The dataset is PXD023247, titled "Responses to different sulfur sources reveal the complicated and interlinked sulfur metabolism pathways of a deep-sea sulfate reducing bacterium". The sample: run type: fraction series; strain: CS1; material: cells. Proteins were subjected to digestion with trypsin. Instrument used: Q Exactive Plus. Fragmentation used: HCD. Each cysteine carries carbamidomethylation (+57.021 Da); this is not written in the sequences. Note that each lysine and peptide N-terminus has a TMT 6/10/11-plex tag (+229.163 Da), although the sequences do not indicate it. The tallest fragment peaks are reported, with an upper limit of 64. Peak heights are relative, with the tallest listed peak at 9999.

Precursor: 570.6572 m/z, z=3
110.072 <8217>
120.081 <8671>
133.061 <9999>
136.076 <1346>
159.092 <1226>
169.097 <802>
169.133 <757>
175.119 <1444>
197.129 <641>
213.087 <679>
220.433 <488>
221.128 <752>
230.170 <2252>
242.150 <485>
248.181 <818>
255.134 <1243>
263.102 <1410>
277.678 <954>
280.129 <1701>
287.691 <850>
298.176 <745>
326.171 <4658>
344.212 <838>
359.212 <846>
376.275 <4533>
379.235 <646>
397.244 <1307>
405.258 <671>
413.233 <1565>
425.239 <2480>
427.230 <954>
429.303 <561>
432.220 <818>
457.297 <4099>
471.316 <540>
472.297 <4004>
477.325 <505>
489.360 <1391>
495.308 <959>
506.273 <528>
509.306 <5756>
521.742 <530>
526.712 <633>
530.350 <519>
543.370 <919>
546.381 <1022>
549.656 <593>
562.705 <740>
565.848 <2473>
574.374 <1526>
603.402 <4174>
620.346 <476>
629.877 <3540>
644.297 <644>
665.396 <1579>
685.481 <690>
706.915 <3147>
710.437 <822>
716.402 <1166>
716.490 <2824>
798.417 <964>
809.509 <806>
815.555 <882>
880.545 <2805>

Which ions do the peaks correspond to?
[(133.061, "y1"), (280.129, "y2"), (344.212, "b1"), (457.297, "b2"), (710.437, "b5"), (809.509, "b6"), (880.545, "b7"), (509.306, "b8^2+"), (565.848, "b9^2+"), (629.877, "b10^2+"), (665.396, "b11^2+"), (263.102, "y2-NH3"), (706.915, "b12-H2O^2+"), (429.303, "a2"), (169.133, "internal-PV-CO"), (197.129, "internal-PV"), (242.150, "internal-IQ"), (110.072, "imm H"), (120.081, "imm F"), (230.170, "tag ion")]

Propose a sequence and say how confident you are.
NIPVGVAHIQATFN (prob. 99%)

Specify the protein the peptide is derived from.
Small ribosomal subunit protein uS11 (rpsK, A0A6P1ZCP9), residues 15 to 28.

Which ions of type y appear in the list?
y1 and y2.